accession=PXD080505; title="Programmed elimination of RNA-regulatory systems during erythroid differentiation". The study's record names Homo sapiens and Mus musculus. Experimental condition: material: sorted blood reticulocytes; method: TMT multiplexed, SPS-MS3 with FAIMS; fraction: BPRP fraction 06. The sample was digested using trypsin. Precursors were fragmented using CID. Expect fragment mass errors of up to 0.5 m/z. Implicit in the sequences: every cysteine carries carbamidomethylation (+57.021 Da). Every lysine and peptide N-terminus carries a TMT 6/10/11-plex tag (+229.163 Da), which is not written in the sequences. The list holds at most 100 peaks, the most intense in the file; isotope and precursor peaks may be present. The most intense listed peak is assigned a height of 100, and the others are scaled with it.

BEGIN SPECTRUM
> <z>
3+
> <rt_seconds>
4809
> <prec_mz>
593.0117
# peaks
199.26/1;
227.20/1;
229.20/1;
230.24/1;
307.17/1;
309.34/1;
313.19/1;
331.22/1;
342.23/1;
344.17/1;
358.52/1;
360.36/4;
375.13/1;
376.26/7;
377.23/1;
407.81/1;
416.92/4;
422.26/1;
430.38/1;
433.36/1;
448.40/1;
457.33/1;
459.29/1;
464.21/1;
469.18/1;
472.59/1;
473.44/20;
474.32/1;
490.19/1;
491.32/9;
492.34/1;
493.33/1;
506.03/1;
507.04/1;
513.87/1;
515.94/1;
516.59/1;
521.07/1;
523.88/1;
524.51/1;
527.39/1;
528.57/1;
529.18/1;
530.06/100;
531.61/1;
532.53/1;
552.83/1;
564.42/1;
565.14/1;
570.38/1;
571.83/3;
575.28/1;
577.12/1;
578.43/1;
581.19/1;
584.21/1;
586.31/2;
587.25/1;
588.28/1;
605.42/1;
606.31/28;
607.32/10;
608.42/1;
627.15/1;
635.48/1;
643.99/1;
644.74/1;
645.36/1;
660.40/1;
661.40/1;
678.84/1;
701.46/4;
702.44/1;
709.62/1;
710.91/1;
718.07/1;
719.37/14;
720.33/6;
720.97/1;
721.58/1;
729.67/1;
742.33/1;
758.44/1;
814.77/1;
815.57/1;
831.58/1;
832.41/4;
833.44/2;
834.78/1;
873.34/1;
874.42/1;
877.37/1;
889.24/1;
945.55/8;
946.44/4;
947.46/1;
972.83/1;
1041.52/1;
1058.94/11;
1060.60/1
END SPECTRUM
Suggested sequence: TVVMGDLLIDDK (0.99)
Modifications: only the fixed ones | Theoretical neutral mass: 1776.0109 Da | Precursor error: +1.4 ppm | Bond coverage: 4 of 11 | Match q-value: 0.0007
Explained peaks: 360.36: y4^2, 376.26: y1, 377.23: y1 isotope, 473.44: y6^2 or b7^2, 491.32: y2, 492.34: y2 isotope, 530.06: b8^2, 606.31: y3, 607.32: y3 isotope, 719.37: y4, 720.33: y4 isotope, 945.55: y6 or b7